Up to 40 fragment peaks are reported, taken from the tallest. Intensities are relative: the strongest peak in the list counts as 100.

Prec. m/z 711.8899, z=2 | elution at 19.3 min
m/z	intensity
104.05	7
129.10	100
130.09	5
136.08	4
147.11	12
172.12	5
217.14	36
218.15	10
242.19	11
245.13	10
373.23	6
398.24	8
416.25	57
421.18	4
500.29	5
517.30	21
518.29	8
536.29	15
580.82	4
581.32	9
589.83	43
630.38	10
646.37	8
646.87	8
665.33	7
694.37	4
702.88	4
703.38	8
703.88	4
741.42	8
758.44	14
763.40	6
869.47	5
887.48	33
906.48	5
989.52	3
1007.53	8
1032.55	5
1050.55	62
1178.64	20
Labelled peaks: 147.11 (y1+); 218.15 (y2+); 416.25 (y4+); 517.30 (y5+); 630.38 (y6+); 758.44 (y7+); 887.48 (y8+); 1050.55 (y9+); 1178.64 (y10+); 589.83 (y10++); 646.37 (y11++); 245.13 (b2+); 373.23 (b3+); 536.29 (b4+); 665.33 (b5+); 906.48 (b7+); 1007.53 (b8+); 129.10 (y1-H2O+); 130.09 (y1-NH3+); 398.24 (y4-H2O+); 741.42 (y7-NH3+); 869.47 (y8-H2O+); 580.82 (y10-H2O++); 581.32 (y10-NH3++); 989.52 (b8-H2O+); 217.14 (a2+); 702.88 (p-H2O++); 242.19 (internal LK); 421.18 (internal YEQ); 104.05 (imm. M); 136.08 (imm. Y); 646.87 (y11++ iso1)
Leading candidate: MLKYEQLTPTAK, probability 0.99
Modifications: none | Formula: C64H107N15O19S | Monoisotopic mass: 1421.7588 Da | Mass error: +4.5 ppm | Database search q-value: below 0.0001 | Protein match: Conserved hypothetical archaeal protein (MMP0091, Q6M127) | Residues: 83-94 | Observed mass: 1421.765 Da | Order not fixed by the main ion series: P9-T10

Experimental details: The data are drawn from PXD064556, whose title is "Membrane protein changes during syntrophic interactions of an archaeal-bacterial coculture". The study covers Nitratidesulfovibrio vulgaris str. Hildenborough and Methanococcus maripaludis S2. Sample conditions: treatment: monoculture; material: whole cells; medium: CCMA medium, anaerobic, 37 °C; time: stationary phase. The proteins had been digested by trypsin. The measurements used Orbitrap Exploris 480 as the mass spectrometer and HCD for fragmentation.